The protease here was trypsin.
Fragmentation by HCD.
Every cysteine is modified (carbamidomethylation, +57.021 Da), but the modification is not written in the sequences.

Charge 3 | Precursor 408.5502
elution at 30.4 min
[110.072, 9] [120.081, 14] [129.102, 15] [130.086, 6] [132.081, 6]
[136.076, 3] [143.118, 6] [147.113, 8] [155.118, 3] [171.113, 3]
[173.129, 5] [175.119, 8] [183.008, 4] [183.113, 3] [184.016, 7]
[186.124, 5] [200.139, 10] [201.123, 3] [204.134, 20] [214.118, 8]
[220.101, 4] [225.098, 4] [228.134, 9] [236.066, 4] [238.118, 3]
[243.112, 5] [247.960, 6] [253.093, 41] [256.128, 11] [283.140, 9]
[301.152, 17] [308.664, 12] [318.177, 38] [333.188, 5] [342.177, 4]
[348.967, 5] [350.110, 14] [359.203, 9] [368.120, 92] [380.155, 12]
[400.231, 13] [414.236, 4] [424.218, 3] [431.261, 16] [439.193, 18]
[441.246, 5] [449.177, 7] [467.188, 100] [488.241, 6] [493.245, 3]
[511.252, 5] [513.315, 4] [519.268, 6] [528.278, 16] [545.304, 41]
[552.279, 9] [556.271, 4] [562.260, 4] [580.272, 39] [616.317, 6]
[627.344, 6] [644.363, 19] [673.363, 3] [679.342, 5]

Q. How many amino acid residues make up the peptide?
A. The peptide has 11 residues.

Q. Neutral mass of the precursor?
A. 1222.629 Da [(m/z − 1.00728) × 3].

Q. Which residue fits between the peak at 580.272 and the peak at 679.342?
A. That is a gap of 99.070, so it matches valine (V) (residue mass 99.068).

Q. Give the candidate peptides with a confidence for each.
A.
1. DHDVIVNINGK (confidence 99%)

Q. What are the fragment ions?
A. immonium H at 110.072, y(1)-H2O at 129.102, y(1)-NH3 at 130.086, y(1) at 147.113, y(2)-H2O at 186.124, int NI-CO at 200.139, y(2) at 204.134, int VN at 214.118, a(2) at 225.098, int NI at 228.134, b(2) at 253.093, y(3)-NH3 at 301.152, y(3) at 318.177, int NIN at 342.177, b(3)-H2O at 350.110, b(3) at 368.120, y(4)-NH3 at 414.236, y(4) at 431.261, a(4) at 439.193, int VNIN at 441.246, b(4)-H2O at 449.177, b(4) at 467.188, y(5)-NH3 at 528.278, y(5) at 545.304, a(5) at 552.279, b(5)-H2O at 562.260, b(5) at 580.272, y(6)-NH3 at 627.344, b(6) at 679.342

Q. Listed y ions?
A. y1, y2, y3, y4 and y5.

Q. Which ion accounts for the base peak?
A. The m/z 467.188 peak is b(4), meaning the first 4 residues (DHDV), charge 1+.